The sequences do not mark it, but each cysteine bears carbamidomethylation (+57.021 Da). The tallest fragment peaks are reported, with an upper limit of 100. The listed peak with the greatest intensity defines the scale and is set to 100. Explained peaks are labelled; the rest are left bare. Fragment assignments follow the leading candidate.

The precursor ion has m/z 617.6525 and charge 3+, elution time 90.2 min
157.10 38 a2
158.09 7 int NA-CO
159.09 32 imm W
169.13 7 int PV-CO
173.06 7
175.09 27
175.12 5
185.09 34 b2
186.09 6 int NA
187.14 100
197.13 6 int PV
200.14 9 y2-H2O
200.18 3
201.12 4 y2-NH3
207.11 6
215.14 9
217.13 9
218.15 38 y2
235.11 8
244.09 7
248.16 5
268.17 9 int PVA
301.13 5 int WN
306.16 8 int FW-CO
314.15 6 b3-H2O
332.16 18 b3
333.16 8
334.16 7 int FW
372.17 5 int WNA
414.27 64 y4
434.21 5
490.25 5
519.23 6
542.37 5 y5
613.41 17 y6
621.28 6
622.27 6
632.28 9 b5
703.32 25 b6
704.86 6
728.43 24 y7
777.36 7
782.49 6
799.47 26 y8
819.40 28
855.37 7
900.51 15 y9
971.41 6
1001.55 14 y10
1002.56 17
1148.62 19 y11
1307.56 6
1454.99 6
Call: SPFWNAFTTADAKPVAK [99%]
Mods: none | Elemental formula: C87H127N21O24 | Calculated mass: 1849.9363 Da | Precursor mass error: -0.3 ppm | Explained intensity: 60% | Bond coverage: 12 of 16 | From protein: Uncharacterized protein (THAPSDRAFT_22583, B8C1Y6) | Protein positions: 50-66 | Stretches of unproven order: S1-P2, W4-N5, P14-V15, A16-K17

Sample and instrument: Sample details: organism: Thalassiosira pseudonana; strain: CCMP1335; material: whole cells; treatment: cobalt added (no zinc); time: log phase; medium: EDTA-buffered trace metal seawater medium. The protease here was trypsin. Measured on Q Exactive.